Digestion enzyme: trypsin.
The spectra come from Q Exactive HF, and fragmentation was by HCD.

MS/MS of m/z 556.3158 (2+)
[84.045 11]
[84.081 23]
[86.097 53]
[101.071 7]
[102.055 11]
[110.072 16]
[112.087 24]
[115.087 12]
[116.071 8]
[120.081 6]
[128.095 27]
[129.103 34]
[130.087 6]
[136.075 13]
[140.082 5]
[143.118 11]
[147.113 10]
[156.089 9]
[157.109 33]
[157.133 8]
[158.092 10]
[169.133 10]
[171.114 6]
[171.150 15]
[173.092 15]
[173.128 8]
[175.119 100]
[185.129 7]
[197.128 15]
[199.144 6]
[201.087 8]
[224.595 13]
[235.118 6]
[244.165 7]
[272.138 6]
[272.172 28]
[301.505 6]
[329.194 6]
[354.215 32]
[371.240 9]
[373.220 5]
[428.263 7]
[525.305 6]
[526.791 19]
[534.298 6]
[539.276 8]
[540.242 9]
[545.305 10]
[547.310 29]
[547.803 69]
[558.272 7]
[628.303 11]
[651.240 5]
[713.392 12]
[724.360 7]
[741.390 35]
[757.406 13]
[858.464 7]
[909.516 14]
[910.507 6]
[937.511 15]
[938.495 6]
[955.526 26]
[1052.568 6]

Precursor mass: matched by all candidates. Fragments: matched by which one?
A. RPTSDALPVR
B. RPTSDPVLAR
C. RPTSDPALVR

A (RPTSDALPVR). Matched b and y ions by option: 7 for A, 5 for B and 5 for C.

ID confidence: 99%
Assignments:
175.119  y1
547.803  p-NH3 2+
86.097  immonium L/I
741.390  b7
157.109  y1-H2O
354.215  y3-NH3
547.310  p-H2O 2+
955.526  y9
112.087  immonium R-NH3
197.128  int(PV)
937.511  b9
909.516  a9
713.392  a7
628.303  b6
169.133  int(PV-CO)
158.092  y1-NH3
371.240  y3
540.242  b5-NH3
157.133  int(AL-CO)
185.129  int(AL)
724.360  b7-NH3
858.464  y8
938.495  y9-NH3